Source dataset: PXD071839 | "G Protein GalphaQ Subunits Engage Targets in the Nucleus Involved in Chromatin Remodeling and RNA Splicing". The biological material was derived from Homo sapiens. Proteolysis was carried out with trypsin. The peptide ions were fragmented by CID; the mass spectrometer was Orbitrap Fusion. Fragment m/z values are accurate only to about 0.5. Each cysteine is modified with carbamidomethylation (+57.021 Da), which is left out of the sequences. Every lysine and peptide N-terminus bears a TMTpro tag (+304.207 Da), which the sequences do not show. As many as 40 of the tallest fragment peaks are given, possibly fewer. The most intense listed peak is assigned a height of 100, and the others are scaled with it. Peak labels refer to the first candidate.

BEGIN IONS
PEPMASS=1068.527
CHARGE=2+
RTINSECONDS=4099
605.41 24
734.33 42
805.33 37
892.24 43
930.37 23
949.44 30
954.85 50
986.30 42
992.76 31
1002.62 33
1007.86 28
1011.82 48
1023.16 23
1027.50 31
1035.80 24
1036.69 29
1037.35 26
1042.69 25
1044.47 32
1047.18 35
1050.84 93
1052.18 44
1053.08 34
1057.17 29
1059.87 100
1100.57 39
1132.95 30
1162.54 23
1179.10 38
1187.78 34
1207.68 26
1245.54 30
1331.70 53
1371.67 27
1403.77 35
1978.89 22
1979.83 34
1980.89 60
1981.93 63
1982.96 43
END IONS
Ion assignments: 986.30 (y8) | 1100.57 (y10) | 1187.78 (y11) | 1331.70 (y13) | 605.41 (b4) | 734.33 (b5) | 805.33 (b6) | 892.24 (b7) | 949.44 (b8) | 1036.69 (b9) | 1207.68 (b12) | 1059.87 (precursor-H2O++)
Putative IDs:
1) GGGEEASGSGGGYGGGSGK | 90%
Chemical formula: C75[13C]14H140N22[15N]4O34 | Bonds covered: 8 of 18 | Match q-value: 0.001 | Protein match: Keratin, type I cytoskeletal 9 (KRT9, P35527) | Protein positions: 601-619 | Protein's organism: Homo sapiens | Neutral mass: 2135.039 Da